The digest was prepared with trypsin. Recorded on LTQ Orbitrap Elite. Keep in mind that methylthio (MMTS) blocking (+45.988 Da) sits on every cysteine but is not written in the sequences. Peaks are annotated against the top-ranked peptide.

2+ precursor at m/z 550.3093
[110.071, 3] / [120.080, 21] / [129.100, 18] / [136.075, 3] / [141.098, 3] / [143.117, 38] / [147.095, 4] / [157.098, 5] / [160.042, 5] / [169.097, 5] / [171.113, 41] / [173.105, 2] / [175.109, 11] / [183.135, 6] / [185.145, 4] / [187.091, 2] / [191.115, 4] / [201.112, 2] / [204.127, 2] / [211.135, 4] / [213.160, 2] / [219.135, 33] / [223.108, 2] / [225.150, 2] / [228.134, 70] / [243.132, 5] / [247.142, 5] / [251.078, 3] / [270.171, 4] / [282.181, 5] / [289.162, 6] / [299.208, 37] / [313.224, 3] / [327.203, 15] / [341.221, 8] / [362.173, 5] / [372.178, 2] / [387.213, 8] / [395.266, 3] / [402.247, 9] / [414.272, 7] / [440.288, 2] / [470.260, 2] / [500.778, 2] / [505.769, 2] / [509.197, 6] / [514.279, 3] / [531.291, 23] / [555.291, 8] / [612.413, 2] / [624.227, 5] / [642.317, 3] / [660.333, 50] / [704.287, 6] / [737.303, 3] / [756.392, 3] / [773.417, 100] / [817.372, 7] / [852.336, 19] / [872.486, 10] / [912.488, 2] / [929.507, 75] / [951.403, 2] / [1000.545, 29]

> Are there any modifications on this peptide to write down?
Negative.

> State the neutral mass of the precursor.
Subtract 1.00728 from the m/z and multiply the result by 2: 1098.604 Da.

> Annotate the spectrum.
y6 773.417; y8 929.507; b3 228.134; y5 660.333; b2 171.113; a2 143.117; a4 299.208; y9 1000.545; y4 531.291; b4 327.203; y7 872.486; y3 402.247; int. AGVL 341.221; y6^2 387.213; y2 289.162; int. GV 157.098; y5-18 642.317; y6-17 756.392; y9^2 500.778; int. VL 213.160; y8-17 912.488; b5 440.288; int. LEE 372.178

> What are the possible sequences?
VAGVLEELNR - 0.99

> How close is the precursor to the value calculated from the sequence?
The m/z calculates to 550.3089, so the error is +0.7 ppm.

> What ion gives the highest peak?
Peak at m/z 773.417, assigned y6: the last 6 residues (LEELNR), charge 1+.